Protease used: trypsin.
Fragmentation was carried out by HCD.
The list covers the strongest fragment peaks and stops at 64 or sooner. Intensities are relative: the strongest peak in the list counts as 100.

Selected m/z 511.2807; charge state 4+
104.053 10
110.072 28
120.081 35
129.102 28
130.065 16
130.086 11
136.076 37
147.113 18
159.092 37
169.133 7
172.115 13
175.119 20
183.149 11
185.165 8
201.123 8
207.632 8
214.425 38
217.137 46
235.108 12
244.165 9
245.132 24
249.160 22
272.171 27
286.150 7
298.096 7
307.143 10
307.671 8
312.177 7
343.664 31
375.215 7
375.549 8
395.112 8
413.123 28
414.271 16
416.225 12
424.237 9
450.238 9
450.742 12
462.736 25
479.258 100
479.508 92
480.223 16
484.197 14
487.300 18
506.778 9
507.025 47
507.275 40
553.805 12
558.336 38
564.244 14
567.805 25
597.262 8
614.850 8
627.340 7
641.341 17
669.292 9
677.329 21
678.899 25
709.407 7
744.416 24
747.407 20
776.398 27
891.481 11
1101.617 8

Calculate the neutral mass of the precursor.
2041.094 Da, which is the difference m/z − 1.00728 multiplied by 4.

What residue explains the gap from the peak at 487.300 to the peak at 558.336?
The distance between the peaks is 71.036, which fits the residue mass of alanine (A), 71.037.

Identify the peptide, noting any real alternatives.
RREEDVRPIFWASRPK (prob. 0.99)

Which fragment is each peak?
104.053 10 unassigned
110.072 28 unassigned
120.081 35 imm F
129.102 28 y1-H2O
130.065 16 unassigned
130.086 11 y1-NH3
136.076 37 unassigned
147.113 18 y1
159.092 37 imm W
169.133 7 unassigned
172.115 13 unassigned
175.119 20 unassigned
183.149 11 unassigned
185.165 8 unassigned
201.123 8 unassigned
207.632 8 unassigned
214.425 38 unassigned
217.137 46 unassigned
235.108 12 unassigned
244.165 9 y2
245.132 24 unassigned
249.160 22 unassigned
272.171 27 unassigned
286.150 7 b4(2+)
298.096 7 unassigned
307.143 10 unassigned
307.671 8 unassigned
312.177 7 unassigned
343.664 31 b5(2+)
375.215 7 unassigned
375.549 8 unassigned
395.112 8 unassigned
413.123 28 unassigned
414.271 16 unassigned
416.225 12 unassigned
424.237 9 b3-H2O
450.238 9 unassigned
450.742 12 unassigned
462.736 25 b7-NH3(2+)
479.258 100 unassigned
479.508 92 unassigned
480.223 16 unassigned
484.197 14 unassigned
487.300 18 y4
506.778 9 parent-H2O(4+)
507.025 47 parent-NH3(4+)
507.275 40 parent-NH3(4+) M+1
553.805 12 unassigned
558.336 38 y5
564.244 14 unassigned
567.805 25 b9-NH3(2+)
597.262 8 unassigned
614.850 8 unassigned
627.340 7 unassigned
641.341 17 b10-NH3(2+)
669.292 9 b5-NH3
677.329 21 unassigned
678.899 25 y11(2+)
709.407 7 unassigned
744.416 24 y6
747.407 20 unassigned
776.398 27 unassigned
891.481 11 y7
1101.617 8 y9